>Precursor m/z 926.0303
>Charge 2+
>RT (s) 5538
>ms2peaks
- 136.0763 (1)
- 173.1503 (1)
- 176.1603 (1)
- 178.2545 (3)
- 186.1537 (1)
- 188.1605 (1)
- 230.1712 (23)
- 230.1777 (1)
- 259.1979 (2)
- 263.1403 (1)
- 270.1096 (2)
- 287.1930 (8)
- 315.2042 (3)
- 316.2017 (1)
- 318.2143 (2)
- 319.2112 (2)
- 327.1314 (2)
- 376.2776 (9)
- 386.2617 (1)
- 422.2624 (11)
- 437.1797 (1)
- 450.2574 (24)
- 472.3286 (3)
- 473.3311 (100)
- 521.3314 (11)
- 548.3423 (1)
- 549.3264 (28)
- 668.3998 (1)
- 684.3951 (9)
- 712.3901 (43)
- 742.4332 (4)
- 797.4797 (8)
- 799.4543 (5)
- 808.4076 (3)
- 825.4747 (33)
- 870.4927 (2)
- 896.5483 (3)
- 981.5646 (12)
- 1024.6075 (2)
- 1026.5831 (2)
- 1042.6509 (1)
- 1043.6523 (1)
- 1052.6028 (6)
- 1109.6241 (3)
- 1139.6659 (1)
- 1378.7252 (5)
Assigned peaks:
376.28: y1 +K(+229.16)
473.33: y2 +P
742.43: y5 +PGD
799.45: y6 +G
870.49: y7 +A
1026.58: y9 +VG
1139.67: y10 +L
287.19: b1 +(+229.16)-G
450.26: b2 +Y
549.33: b3 +V
712.39: b4 +Y
825.47: b5 +L
981.56: b7 +VG
1052.60: b8 +A
1109.62: b9 +G
1378.73: b12 +PGD
259.20: a1
422.26: a2
521.33: a3
684.40: a4
797.48: a5
1024.61: a8
263.14: int. YV
270.11: int. PGD
327.13: int. GPGD
136.08: immonium Y
230.17: intact tag
Match: (+229.16)-GYVYLVGAGPGDPK(+229.16), high, 99%
Mods: a TMT 6/10/11-plex tag on the N-terminus and a TMT 6/10/11-plex tag on K14 | Monoisotopic mass: 1850.0344 Da | Matched intensity: 92% | Bonds covered: 10 of 13 | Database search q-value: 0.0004 | Protein match: uroporphyrinogen-III C-methyltransferase (Dhaf_3353, B8G2M1) | Residues: 4-17 | Stretches of unproven order: V6-G7, P10-D12

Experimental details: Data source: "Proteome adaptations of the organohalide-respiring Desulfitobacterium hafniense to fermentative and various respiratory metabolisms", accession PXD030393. organism=Desulfitobacterium hafniense DCB-2. Conditions of this sample: strain: DCB-2; material: cells; extract: OFF-Gel peptide fraction; fraction: 06. Proteolysis: trypsin. The instrument in this experiment was Orbitrap Fusion Lumos; ions were fragmented by HCD.